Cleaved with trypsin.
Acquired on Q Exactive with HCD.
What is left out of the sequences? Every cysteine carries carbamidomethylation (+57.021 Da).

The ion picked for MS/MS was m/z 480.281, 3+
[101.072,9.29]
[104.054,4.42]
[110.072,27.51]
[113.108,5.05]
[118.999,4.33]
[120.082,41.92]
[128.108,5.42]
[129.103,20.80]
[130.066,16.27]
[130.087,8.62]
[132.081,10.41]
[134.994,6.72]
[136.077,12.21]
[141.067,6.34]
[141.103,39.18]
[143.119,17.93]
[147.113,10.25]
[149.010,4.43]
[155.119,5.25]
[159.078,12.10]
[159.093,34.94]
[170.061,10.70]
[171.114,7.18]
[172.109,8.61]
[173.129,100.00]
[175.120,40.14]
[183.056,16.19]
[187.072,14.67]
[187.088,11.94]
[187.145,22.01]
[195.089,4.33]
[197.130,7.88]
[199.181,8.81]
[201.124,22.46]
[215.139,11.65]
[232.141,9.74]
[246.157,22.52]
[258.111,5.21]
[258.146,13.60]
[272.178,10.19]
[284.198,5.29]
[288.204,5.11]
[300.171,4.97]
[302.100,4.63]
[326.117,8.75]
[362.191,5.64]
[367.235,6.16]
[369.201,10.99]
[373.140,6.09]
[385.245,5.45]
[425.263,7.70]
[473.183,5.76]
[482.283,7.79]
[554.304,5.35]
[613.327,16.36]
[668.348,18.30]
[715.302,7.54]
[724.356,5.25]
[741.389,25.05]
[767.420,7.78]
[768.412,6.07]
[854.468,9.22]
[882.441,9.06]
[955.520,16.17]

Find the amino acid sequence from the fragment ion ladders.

A precursor at m/z 480.281 with charge 3+ means a neutral mass of 1437.821 Da.

In the y series, reading runs from the C-terminus and begins at water plus a proton (19.018):
y1 175.120: +156.102 = R
y2 232.141: +57.021 = G
y3 369.201: +137.060 = H
y4 482.283: +113.082 = L/I
y5 613.327: +131.044 = M
y6 741.389: +128.062 = Q
y7 854.468: +113.079 = L/I
y8 955.520: +101.052 = T
How far from the last y ion to MH+? 483.31 = an open gap

b fragments, read from the N-terminus, starting with one proton (1.007):
b2 201.124: +200.117 = possibly L/I + S, or T + V
b3 258.146: +57.022 = G

Joining the ladders at b 258.146 and y 955.520: 226.17 = tentatively L/I + L/I

The steps fix [200.117 Da]G[226.17 Da]TLQMLHGR, where a mass stands for residues that they leave open. L stands for leucine or isoleucine, which have the same mass.

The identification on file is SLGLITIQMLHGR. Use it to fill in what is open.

200.117 = SL (calculated 200.116)
226.17 = LI (calculated 226.168)
Its calculated mass is 1437.813 Da, and the precursor gives 1437.821.

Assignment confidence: 99%
Fragment ions:
| m/z | ion |
|---|---|
| 173.129 | a2 |
| 175.120 | y1 |
| 110.072 | H immonium |
| 741.389 | y6 |
| 201.124 | b2 |
| 613.327 | y5 |
| 955.520 | y8 |
| 258.146 | b3 |
| 369.201 | y3 |
| 232.141 | y2 |
| 101.072 | Q immonium |
| 854.468 | y7 |
| 482.283 | y4 |
| 385.245 | int GLIT |
| 284.198 | int LGL |
| 724.356 | y6-NH3 |
| 104.054 | M immonium |
Apparently also in the isolation window: LWADADVNEHLR [z=3] - y2 288.204, b2 300.171, y3 425.263, y4 554.304, y5 668.348, y6 767.420, y7 882.441